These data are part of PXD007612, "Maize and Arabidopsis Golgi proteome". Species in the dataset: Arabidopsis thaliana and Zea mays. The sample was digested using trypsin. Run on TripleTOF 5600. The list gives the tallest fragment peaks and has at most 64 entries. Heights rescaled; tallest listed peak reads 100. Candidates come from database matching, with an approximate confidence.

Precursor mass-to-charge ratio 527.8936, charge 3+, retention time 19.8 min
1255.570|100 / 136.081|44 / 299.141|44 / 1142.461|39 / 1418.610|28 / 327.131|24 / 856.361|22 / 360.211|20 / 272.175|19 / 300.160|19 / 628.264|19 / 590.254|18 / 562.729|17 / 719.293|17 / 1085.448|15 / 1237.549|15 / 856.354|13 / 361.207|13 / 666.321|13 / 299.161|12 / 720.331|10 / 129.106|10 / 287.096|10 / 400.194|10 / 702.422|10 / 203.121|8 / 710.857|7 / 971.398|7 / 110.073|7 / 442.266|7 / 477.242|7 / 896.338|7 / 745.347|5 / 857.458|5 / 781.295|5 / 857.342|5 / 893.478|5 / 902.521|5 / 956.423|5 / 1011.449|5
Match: YYLGNDHEDDGGAR
Confidence: 99%
Modified residues: none | Formula: C66H92N20O26 | Monoisotopic mass: 1580.6492 Da | Mass error: +6.2 ppm | Backbone bonds with an ion: 9 of 13 | Precursor neutral mass: 1580.659 Da
Matched peaks: {"y4": 360.21, "y6 +DD": 590.25, "y7 +E": 719.29, "y8 +H": 856.35, "y9 +D": 971.40, "y10 +N": 1085.45, "y11 +G": 1142.46, "y12 +L": 1255.57, "y12²⁺": 628.26, "y13 +Y": 1418.61, "b2 +YY": 327.13, "y11-H2O²⁺": 562.73, "y12-H2O": 1237.55, "a1": 136.08, "a2": 299.14, "internal LGND": 400.19, "H immonium": 110.07, "y8 M+1": 857.34}